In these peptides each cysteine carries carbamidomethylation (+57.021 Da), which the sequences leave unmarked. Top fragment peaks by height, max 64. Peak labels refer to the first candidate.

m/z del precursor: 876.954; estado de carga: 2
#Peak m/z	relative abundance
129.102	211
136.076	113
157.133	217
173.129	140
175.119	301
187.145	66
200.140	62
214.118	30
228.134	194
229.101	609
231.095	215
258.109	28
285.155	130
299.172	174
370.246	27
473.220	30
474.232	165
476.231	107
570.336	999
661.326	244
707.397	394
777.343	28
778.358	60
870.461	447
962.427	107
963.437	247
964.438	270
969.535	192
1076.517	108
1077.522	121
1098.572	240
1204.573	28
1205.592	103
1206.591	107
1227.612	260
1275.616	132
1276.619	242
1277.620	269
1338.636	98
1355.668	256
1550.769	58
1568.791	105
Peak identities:
- 175.119: y1 +R
- 570.336: y5
- 707.397: y6 +H
- 870.461: y7 +Y
- 969.535: y8 +V
- 1098.572: y9 +E
- 1227.612: y10 +E
- 1355.668: y11 +Q
- 1568.791: y14 +GGV
- 299.172: b4
- 1338.636: y11-NH3
- 1550.769: y14-H2O
- 157.133: a2
- 200.140: internal-VQ-CO
- 214.118: internal-GGV
- 228.134: internal-VQ
- 258.109: internal-QE
- 285.155: internal-GVQ
- 136.076: Imm-Y
Sequence: AIGGVQEEVYHPNALR [confident, 99%]
Monoisotopic mass: 1751.8955 Da
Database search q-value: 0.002
Source protein: Aquaporin TIP1-2 (TIP1-2, Q41963)
Residues: 7-22
Observed mass: 1751.893 Da
Termini: one end was not made by the enzyme

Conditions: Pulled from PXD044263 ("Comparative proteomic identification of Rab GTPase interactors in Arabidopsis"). Sample origin: Arabidopsis thaliana. Conditions of this sample: strain: Col-0; material: roots; treatment: naphthyl acetic acid; dose: 5 µM; time: 3 days after treatment (17 days growth); medium: 0.3x Murashige and Skoog, 1% sucrose, liquid; extract: anti-GFP co-immunoprecipitation of crosslinked microsomes. Protease for the digest: trypsin. Which instrument? Q Exactive.